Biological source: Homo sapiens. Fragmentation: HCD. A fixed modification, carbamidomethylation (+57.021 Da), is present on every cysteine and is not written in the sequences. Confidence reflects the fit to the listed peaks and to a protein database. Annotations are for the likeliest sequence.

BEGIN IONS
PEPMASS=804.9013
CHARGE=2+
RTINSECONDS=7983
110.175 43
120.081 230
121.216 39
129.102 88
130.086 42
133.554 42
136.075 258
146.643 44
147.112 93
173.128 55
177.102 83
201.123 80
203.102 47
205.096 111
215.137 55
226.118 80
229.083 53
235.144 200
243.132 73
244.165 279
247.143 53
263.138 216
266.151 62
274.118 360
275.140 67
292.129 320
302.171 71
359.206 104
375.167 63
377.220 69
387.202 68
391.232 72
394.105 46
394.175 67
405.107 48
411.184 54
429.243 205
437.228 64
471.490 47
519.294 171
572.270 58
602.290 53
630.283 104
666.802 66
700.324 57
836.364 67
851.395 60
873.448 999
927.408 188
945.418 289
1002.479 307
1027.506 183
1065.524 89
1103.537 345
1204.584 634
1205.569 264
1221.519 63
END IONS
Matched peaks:
- 873.448: y8
- 1204.584: y11
- 274.118: b3-H2O
- 1103.537: y10
- 292.129: b3
- 1002.479: y9
- 244.165: y2
- 120.081: immonium F
- 519.294: y5
- 205.096: b2
- 147.112: y1
- 129.102: y1-H2O
- 177.102: a2
- 226.118: int(PQ)
- 201.123: int(SI)
- 391.232: y3
- 302.171: int(SIT)
- 387.202: b4-H2O
- 437.228: y8++
- 215.137: int(IT)
- 173.128: int(SI-CO)
- 203.102: int(TT)
- 130.086: y1-NH3
Top candidate: GFSITTEPQEGAFPK (almost certain)
Elemental formula: C73H109N17O24
Theoretical neutral mass: 1607.7831 Da
Source protein: Beta-1-syntrophin (SNTB1, Q13884)
Location: 462-476
Organism: Homo sapiens
Order not shown by the fragments: G1-F2, P8-E10, G11-A12